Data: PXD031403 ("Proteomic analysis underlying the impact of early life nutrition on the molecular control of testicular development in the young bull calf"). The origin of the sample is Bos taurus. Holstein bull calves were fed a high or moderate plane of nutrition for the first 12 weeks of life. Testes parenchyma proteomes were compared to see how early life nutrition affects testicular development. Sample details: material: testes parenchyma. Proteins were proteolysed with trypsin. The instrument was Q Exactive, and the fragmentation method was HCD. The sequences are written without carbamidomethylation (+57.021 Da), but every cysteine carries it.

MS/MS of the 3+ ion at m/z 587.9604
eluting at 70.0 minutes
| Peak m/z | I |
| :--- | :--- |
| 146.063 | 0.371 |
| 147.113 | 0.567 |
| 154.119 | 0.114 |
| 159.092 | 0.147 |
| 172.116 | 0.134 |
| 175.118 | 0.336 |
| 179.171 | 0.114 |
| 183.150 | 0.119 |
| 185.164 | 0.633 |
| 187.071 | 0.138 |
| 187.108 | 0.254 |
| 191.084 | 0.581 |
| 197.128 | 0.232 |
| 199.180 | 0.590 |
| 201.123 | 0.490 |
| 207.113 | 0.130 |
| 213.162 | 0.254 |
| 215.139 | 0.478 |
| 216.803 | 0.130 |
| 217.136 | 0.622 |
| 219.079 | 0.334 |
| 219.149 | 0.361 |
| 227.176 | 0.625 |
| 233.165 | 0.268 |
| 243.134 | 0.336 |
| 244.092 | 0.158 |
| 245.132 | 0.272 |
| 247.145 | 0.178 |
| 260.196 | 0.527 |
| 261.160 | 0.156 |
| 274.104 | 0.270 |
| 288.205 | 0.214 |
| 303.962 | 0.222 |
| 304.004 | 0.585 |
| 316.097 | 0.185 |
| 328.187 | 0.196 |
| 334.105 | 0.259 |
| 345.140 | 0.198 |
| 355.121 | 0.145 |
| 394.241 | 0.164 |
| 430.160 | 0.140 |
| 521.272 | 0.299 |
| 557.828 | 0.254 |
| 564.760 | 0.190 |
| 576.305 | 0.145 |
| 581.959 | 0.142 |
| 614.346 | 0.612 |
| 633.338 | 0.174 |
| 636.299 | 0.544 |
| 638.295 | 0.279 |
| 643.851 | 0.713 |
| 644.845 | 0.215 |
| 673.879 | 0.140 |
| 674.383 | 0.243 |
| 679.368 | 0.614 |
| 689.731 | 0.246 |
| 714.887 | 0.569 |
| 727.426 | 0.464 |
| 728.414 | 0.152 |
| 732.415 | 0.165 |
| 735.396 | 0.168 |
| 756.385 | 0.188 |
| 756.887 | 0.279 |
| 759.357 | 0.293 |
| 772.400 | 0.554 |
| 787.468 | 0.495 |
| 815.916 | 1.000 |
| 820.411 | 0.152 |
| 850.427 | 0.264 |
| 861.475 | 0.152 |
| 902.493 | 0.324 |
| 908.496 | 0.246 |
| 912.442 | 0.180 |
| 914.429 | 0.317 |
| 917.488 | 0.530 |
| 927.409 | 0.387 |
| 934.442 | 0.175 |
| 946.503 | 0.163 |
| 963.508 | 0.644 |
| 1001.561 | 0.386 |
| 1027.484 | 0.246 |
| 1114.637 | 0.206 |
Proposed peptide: MSDAAGDIVDIREEIK [99%]
Formula: C73H124N20O28S
Calculated monoisotopic mass: 1760.8615 Da
From protein: Unconventional prefoldin RPB5 interactor (URI1, Q3B7M7)
Residues whose order the peaks leave open: G6-D7, R12-E14
Marked peaks: [(147.113, "y1"), (191.084, "a2"), (219.079, "b2"), (244.092, "int AGD"), (260.196, "y2"), (274.104, "int SDA"), (316.097, "b3-H2O"), (328.187, "int DIV"), (334.105, "b3"), (345.140, "int SDAA"), (394.241, "y6++"), (557.828, "y9++"), (581.959, "precursor-H2O+++"), (643.851, "y11++"), (674.383, "y5"), (679.368, "y12++"), (714.887, "y13++"), (772.400, "y14++"), (787.468, "y6"), (815.916, "y15++"), (902.493, "y7"), (1001.561, "y8"), (1114.637, "y9")]